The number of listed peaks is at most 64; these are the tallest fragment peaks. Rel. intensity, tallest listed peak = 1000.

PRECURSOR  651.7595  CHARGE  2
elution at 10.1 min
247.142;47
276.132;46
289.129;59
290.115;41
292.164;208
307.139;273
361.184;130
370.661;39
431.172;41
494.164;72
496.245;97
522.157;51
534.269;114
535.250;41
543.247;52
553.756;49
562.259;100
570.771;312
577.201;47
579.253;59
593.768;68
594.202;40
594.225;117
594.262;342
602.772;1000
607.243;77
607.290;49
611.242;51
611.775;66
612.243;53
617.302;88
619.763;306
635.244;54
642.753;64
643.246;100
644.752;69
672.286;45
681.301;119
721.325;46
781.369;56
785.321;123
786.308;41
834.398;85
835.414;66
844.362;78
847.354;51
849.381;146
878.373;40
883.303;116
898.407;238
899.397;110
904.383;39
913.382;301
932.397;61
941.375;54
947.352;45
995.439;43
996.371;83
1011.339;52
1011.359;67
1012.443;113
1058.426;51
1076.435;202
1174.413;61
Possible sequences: {"KYS[Phospho]YM[Oxidation]NIC[Carbamidomethyl]K": 0.99}
Molecular formula: C53H84N13O19PS2
Calculated mass: 1301.5185 Da
Precursor error: -10.8 ppm
Explained intensity: 56%
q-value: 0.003
Observed mass: 1301.504 Da
Marked peaks:
ion	m/z
y2-H2O	289.129
y2-NH3	290.115
b2	292.164
y2	307.139
b3-H3PO4	361.184
a3	431.172
y4	534.269
precursor-H3PO4^2+	602.772
y5-CH4SO	617.302
precursor-CH4SO^2+	619.763
precursor-H2O^2+	642.753
precursor-NH3^2+	643.246
y5	681.301
b6-H3PO4	785.321
y6	844.362
b6	883.303
b7-H3PO4	898.407
y7-H3PO4	913.382
b7	996.371
y7	1011.359
b8-H3PO4	1058.426
y8-H3PO4	1076.435
y8	1174.413

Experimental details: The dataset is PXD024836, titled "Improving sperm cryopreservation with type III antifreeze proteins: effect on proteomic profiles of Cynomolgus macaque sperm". Sample details: organism: Macaca fascicularis; material: sperm. The protease used was trypsin. Acquisition instrument: timsTOF Pro.